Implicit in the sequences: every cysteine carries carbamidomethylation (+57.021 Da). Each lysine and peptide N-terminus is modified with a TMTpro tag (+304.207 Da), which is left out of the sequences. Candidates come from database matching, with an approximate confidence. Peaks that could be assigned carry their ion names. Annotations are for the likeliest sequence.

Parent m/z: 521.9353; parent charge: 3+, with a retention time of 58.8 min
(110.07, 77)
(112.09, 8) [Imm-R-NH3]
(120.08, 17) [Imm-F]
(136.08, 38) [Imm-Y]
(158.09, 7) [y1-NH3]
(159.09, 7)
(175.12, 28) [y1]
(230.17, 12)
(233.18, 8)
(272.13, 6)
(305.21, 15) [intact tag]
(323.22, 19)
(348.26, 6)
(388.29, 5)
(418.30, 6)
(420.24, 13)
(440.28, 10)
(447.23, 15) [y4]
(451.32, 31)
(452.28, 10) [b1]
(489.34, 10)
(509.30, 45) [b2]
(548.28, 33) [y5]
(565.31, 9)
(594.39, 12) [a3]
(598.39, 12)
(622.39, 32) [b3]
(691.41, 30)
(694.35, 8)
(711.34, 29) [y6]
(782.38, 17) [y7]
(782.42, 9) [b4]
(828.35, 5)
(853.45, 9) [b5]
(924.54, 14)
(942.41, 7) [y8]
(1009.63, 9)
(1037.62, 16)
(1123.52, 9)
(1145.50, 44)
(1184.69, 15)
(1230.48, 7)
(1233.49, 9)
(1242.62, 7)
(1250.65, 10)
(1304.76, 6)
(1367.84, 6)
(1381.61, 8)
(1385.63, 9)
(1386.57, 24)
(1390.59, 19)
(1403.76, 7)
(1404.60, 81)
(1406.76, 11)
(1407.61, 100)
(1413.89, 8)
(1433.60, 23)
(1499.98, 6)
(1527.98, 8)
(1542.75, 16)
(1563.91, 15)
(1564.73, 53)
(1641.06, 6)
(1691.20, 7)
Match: FGLCAYTSQGR (prob. 99%)
Modifications: only the fixed ones
Chemical formula: C62[13C]7H107N17[15N]2O20S
Monoisotopic mass: 1562.7836 Da
Precursor error: +0.3 ppm
Intensity explained: 28%
Bond coverage: 8 of 10
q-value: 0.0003
Measured neutral mass: 1562.784 Da
Residues the ladder does not order: S8-G10

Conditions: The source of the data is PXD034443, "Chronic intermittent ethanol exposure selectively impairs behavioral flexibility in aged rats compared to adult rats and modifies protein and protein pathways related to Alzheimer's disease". Sample species: Rattus norvegicus. The sample: material: hippocampus; time: aged (70 weeks old at start); tmt mix: ethanol gavage and water gavage rats; fraction: 15. The enzyme used for digestion was trypsin. Run on Q Exactive HF.